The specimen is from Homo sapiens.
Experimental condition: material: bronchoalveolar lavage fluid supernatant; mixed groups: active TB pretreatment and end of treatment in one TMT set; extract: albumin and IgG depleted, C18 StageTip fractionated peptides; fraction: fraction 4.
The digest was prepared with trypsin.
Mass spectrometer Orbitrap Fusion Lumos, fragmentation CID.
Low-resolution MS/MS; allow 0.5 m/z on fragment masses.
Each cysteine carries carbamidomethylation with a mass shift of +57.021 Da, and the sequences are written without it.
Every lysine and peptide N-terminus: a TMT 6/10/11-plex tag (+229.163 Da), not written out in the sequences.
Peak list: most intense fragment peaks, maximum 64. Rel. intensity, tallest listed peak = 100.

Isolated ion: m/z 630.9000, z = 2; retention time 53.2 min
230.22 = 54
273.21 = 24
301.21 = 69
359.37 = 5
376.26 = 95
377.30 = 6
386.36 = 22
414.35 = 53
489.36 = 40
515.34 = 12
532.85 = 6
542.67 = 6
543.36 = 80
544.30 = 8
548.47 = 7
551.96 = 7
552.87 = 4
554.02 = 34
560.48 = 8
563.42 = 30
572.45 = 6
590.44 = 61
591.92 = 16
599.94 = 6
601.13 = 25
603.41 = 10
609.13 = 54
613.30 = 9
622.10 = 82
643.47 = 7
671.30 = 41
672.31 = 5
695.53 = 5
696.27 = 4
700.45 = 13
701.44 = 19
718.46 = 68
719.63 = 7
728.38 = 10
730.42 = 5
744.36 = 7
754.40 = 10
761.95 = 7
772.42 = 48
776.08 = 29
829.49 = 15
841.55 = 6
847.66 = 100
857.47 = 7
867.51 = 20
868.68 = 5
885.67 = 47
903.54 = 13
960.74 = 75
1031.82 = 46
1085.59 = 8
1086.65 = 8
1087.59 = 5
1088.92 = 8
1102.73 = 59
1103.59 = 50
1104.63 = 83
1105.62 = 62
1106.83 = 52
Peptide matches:
1. AIEQTIK (almost certain)
Modifications: only the fixed ones
Formula: C51[13C]8H103N11[15N]2O16
Calculated mass: 1259.7855 Da
Share of listed intensity explained: 59%
Protein match: Complement C3 (C3, P01024)
Position in protein: 1564-1570
Stretches of unproven order: none
Peak labels: 376.26 is y1, 489.36 is y2, 590.44 is y3, 718.46 is y4, 847.66 is y5, 960.74 is y6, 301.21 is b1, 414.35 is b2, 543.36 is b3, 671.30 is b4, 772.42 is b5, 885.67 is b6, 572.45 is y3-H2O, 700.45 is y4-H2O, 701.44 is y4-NH3, 829.49 is y5-H2O, 754.40 is b5-H2O, 867.51 is b6-H2O, 273.21 is a1, 386.36 is a2, 515.34 is a3, 643.47 is a4, 744.36 is a5, 857.47 is a6, 622.10 is p-H2O^2, 377.30 is y1 13C, 544.30 is b3 13C, 672.31 is b4 13C, 719.63 is y4 13C, 868.68 is b6-H2O 13C